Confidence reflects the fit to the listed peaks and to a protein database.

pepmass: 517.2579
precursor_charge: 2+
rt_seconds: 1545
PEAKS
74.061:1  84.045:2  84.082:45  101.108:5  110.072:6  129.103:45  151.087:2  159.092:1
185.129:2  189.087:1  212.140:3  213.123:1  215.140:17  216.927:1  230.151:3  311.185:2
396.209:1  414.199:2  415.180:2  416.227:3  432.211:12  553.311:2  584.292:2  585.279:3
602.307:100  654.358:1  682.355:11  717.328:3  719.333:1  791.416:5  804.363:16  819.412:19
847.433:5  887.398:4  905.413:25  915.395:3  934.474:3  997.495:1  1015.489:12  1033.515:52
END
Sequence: KTSDPGRSW (confident)
Modified residues: none | Molecular formula: C44H68N14O15 | Error: +2.3 ppm | Share of listed intensity explained: 66% | Organism: Homo sapiens | Measured neutral mass: 1032.501 Da
Fragment matches: 74.061 -> immonium T, 84.082 -> immonium K-NH3, 101.108 -> a1, 159.092 -> immonium W, 189.087 -> internal-TS, 212.140 -> b2-H2O, 213.123 -> b2-NH3, 230.151 -> b2, 311.185 -> internal-PGR, 414.199 -> b4-H2O, 415.180 -> b4-NH3, 432.211 -> b4, 584.292 -> y5-H2O, 585.279 -> y5-NH3, 602.307 -> y5, 717.328 -> y6, 804.363 -> y7, 887.398 -> y8-H2O, 905.413 -> y8, 1033.515 -> precursor

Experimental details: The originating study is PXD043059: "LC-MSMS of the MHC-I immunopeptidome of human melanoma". Biological source: Homo sapiens. Sample preparation did not include digestion with a protease. Acquisition was done on orbitrap.